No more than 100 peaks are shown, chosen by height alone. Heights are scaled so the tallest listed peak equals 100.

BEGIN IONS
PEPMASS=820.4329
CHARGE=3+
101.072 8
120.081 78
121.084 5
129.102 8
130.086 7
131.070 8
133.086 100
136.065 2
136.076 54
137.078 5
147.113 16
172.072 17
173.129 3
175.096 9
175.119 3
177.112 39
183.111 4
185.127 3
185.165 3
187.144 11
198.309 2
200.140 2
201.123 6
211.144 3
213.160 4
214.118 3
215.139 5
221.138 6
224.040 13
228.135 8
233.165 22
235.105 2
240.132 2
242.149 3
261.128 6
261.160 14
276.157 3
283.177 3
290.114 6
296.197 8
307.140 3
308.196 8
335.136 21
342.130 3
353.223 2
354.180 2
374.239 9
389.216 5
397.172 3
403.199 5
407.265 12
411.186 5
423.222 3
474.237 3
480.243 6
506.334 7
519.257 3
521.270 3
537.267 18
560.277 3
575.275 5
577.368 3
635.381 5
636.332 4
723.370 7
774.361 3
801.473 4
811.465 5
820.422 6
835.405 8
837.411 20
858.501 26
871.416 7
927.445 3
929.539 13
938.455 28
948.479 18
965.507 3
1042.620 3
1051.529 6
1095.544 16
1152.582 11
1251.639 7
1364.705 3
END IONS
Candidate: LFQGEIM(ox)LFLVTLTNSVGGFEK
Certainty: 99%
Other candidates: n/a
Mods: oxidation on M7
Calculated mass: 2458.2818 Da
Error: -2.0 ppm
Matched intensity: 40%
Bonds covered: 18 of 21
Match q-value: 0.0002
From protein: Diacylglycerol kinase (dagK, O31502)
Protein's organism: Bacillus subtilis
Precursor neutral mass: 2458.277 Da
Peaks accounted for:
imm Q 101.072
imm F 120.081
imm F isotope 121.084
y1-H2O 129.102
y1-NH3 130.086
y1 147.113
int. VGG 214.118
a2 233.165
b2 261.160
y2 276.157
int. LFL 374.239
b3 389.216
y3 423.222
y4 480.243
y5-H2O 519.257
y5 537.267
b5 575.275
y6 636.332
y7 723.370
b7 835.405
y8 837.411
y9 938.455
b8 948.479
y10 1051.529
b9 1095.544
y11 1152.582
y12 1251.639

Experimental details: Taxonomy: Bacillus subtilis subsp. subtilis str. 168. The sample: strain: 168. Protease for the digest: trypsin. Spectrometer: Q Exactive.